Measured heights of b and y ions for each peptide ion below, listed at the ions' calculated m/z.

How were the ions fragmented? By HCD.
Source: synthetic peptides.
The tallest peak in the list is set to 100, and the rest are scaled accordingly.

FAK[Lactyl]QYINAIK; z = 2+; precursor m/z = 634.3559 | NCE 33
147.113 / 100 = y1 | 260.197 / 53 = y2 | 331.234 / 32 = y3 | 412.221 / 7 = b6++ | 445.277 / 58 = y4
469.243 / 4 = b7++ | 504.761 / 8 = b8++ | 558.361 / 40 = y5 | 710.351 / 43 = b5 | 823.435 / 37 = b6
937.478 / 31 = b7 | 1008.515 / 30 = b8

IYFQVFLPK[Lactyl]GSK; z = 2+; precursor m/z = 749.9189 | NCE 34
147.113 / 9 = y1 | 277.155 / 34 = b2 | 291.166 / 7 = y3 | 424.223 / 6 = b3 | 491.282 / 6 = y4
552.282 / 3 = b4 | 588.335 / 100 = y5 | 651.350 / 3 = b5 | 701.419 / 19 = y6 | 848.488 / 34 = y7
947.556 / 26 = y8 | 1075.615 / 8 = y9 | 1222.683 / 8 = y10

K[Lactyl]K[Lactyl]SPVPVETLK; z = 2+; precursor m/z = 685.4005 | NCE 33
147.113 / 11 = y1 | 260.197 / 6 = y2 | 361.245 / 11 = y3 | 391.226 / 2 = b6++ | 393.242 / 3 = y7++
401.239 / 55 = b2 | 440.761 / 1 = b7++ | 441.768 / 1 = y8++ | 485.284 / 1 = y9++ | 488.271 / 45 = b3
490.287 / 10 = y4 | 505.282 / 1 = b8++ | 555.806 / 1 = b9++ | 585.324 / 1 = b4 | 589.356 / 2 = y5
684.393 / 18 = b5 | 686.408 / 84 = y6 | 785.477 / 4 = y7 | 880.514 / 2 = b7 | 882.529 / 56 = y8
969.562 / 100 = y9 | 1009.556 / 2 = b8 | 1110.604 / 1 = b9 | 1169.678 / 13 = y10

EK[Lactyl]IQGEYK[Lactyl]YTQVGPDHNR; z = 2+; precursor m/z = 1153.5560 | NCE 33
175.119 / 35 = y1 | 330.166 / 85 = b2 | 426.221 / 98 = y3 | 443.250 / 25 = b3 | 695.322 / 100 = y6
794.390 / 22 = y7 | 922.449 / 27 = y8 | 1023.497 / 25 = y9 | 1186.560 / 46 = y10 | 1386.676 / 17 = y11

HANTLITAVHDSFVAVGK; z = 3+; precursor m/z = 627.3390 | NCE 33
147.113 / 41 = y1 | 204.134 / 100 = y2 | 209.103 / 74 = b2 | 269.143 / 6 = b5++ | 303.203 / 34 = y3
323.146 / 5 = b3 | 374.240 / 25 = y4 | 376.208 / 7 = b7++ | 424.194 / 14 = b4 | 473.308 / 8 = y5
480.251 / 44 = y9++ | 529.785 / 17 = y10++ | 529.791 / 17 = b10++ | 537.278 / 40 = b5 | 587.304 / 21 = b11++
620.377 / 4 = y6 | 630.820 / 49 = b12++ | 650.362 / 27 = b6 | 704.354 / 36 = b13++ | 707.409 / 21 = y7
728.912 / 5 = y14++ | 751.410 / 12 = b7 | 753.889 / 39 = b14++ | 789.407 / 31 = b15++ | 822.436 / 54 = y8
822.447 / 54 = b8 | 871.975 / 9 = y17++ | 921.515 / 34 = b9 | 959.495 / 55 = y9 | 1058.563 / 18 = y10
1058.574 / 18 = b10 | 1129.600 / 9 = y11 | 1230.648 / 25 = y12 | 1343.732 / 7 = y13

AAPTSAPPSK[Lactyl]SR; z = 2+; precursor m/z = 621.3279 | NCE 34
143.081 / 3 = b2 | 175.119 / 18 = y1 | 240.134 / 3 = b3 | 372.206 / 14 = y6++ | 428.214 / 3 = b5
499.251 / 5 = b6 | 550.291 / 4 = y10++ | 646.352 / 9 = y5 | 743.405 / 100 = y6 | 814.442 / 15 = y7
901.474 / 25 = y8 | 1002.521 / 15 = y9 | 1099.574 / 4 = y10